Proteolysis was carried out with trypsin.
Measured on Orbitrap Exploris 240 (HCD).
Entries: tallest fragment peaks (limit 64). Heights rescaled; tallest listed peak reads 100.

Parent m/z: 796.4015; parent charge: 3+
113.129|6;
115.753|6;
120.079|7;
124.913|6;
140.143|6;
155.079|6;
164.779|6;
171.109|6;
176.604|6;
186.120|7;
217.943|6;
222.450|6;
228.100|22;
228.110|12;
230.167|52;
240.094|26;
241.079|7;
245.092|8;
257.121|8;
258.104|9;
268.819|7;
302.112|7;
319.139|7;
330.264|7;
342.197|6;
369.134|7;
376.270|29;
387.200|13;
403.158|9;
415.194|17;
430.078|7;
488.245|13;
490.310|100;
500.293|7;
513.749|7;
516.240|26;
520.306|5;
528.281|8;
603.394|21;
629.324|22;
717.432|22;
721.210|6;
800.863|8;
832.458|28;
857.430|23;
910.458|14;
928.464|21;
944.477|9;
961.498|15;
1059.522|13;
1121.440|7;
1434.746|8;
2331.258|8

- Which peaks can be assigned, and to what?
  y1 at 376.270, y2 at 490.310, y3 at 603.394, y4 at 717.432, y5 at 832.458, y6 at 961.498, b4 at 403.158, b5 at 516.240, b6 at 629.324, b8 at 857.430, b9 at 928.464, y6-NH3 at 944.477, b9-H2O at 910.458, a2 at 171.109, a5 at 488.245, internal-EQ-H2O at 240.094, internal-PM(ox) at 245.092, internal-QQ at 257.121, internal-EQ at 258.104, internal-PM(ox)G at 302.112, internal-ILD at 342.197, internal-PM(ox)GI at 415.194, internal-PM(ox)GII at 528.281, cleaved tag at 230.167

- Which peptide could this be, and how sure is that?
  TPM(ox)GIILDALEQQEDNINK(tmt)
Reliability: 0.95

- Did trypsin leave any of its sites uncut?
  None were missed.

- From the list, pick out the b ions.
  b4, b5, b6, b8 and b9.

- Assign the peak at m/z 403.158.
  The peak at m/z 403.158 belongs to b4, i.e. the first 4 residues (TPMG), charge 1+.